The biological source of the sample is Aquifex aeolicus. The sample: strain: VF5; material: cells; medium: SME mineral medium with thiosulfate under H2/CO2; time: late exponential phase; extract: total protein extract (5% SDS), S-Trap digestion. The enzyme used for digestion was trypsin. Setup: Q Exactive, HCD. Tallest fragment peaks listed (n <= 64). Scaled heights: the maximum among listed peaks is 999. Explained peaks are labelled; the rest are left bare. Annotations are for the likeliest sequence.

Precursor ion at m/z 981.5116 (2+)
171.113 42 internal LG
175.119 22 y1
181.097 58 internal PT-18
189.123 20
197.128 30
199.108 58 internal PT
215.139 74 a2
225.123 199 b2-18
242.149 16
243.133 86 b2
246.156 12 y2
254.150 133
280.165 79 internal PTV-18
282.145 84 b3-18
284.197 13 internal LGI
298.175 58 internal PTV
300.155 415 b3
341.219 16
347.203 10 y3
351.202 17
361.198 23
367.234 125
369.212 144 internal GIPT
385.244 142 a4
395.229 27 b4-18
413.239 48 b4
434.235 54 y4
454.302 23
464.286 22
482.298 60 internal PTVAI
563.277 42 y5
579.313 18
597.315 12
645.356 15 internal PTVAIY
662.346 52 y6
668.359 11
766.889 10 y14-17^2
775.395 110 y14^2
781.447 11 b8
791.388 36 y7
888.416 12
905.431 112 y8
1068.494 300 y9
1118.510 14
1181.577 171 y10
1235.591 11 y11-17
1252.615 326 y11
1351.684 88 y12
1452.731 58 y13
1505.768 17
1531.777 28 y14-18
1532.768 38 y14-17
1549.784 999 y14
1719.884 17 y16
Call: ELGIPTVAIYNEVESTAR - almost certain
Elemental formula: C86H140N22O30; Error: -1.0 ppm; Matched intensity: 89%; Bonds covered: 16 of 17; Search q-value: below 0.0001; Protein: Pyruvate carboxylase n-terminal domain (pycB, O67483); Position in protein: 23-40; Stretches of unproven order: E1-L2